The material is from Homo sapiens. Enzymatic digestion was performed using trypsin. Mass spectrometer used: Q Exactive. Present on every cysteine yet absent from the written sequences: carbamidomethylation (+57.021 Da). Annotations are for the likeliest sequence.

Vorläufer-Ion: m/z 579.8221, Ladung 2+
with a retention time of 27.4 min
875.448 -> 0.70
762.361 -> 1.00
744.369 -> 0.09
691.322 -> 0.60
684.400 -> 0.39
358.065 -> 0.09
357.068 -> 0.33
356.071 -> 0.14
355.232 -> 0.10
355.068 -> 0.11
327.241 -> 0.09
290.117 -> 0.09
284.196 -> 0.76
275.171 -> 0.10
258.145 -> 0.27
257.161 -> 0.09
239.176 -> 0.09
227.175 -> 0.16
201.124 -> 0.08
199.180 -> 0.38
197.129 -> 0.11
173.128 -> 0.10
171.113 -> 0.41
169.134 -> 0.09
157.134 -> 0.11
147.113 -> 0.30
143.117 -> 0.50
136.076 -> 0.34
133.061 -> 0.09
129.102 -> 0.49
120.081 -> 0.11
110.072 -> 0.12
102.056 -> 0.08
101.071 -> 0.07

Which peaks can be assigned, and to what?
m/z 101.071: imm Q
m/z 102.056: imm E
m/z 129.102: y(1)-H2O+
m/z 143.117: a(2)+
m/z 147.113: y(1)+
m/z 171.113: b(2)+
m/z 199.180: int(II-CO)
m/z 227.175: int(II)
m/z 257.161: y(2)-H2O+
m/z 258.145: y(2)-NH3+
m/z 275.171: y(2)+
m/z 284.196: b(3)+
m/z 355.232: int(ILAG)
m/z 691.322: y(6)+
m/z 762.361: y(7)+
m/z 875.448: y(8)+

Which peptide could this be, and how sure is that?
GIILAGTEEQK
Certainty: very high

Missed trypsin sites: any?
None.

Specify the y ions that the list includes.
y1, y2, y6, y7 and y8.

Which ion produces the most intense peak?
m/z 762.361 is y(7)+: the last 7 residues (AGTEEQK), charge 1+.